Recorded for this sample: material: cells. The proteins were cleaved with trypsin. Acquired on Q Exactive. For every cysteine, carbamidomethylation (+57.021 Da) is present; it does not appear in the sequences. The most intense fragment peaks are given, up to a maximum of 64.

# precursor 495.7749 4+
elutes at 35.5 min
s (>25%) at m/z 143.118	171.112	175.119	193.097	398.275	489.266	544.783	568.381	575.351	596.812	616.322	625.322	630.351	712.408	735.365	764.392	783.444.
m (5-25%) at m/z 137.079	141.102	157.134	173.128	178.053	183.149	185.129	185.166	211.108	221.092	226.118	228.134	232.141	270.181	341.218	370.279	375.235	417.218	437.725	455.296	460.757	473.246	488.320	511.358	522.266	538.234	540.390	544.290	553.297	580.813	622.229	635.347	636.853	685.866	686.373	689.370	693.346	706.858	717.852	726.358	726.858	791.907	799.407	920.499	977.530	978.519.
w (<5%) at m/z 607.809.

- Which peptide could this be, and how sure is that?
  1. KVAVIGYGSQGHAHSLSLR 99%

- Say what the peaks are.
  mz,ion
625.322,y12 2+
398.275,b4
712.408,y6
568.381,b6
783.444,y7
735.365,y14 2+
575.351,y5
616.322,y12-H2O 2+
193.097,GY-CO internal
596.812,y11 2+
171.112,VA internal
175.119,y1
489.266,y9 2+
143.118,VA-CO internal
544.783,y10-NH3 2+
370.279,a4
460.757,y8 2+
977.530,y9
540.390,a6
706.858,y13 2+
375.235,y3
221.092,GY internal
920.499,y8
511.358,b5
726.858,y14-NH3 2+
488.320,y4
726.358,y14-H2O 2+
270.181,VAV internal
791.907,y15 2+
141.102,b3-H2O 2+
341.218,AVIG internal
417.218,y12 3+
544.290,y10-H2O 2+
553.297,y10 2+

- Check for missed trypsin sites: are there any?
  The enzyme failed to cut after K1, giving a count of 1.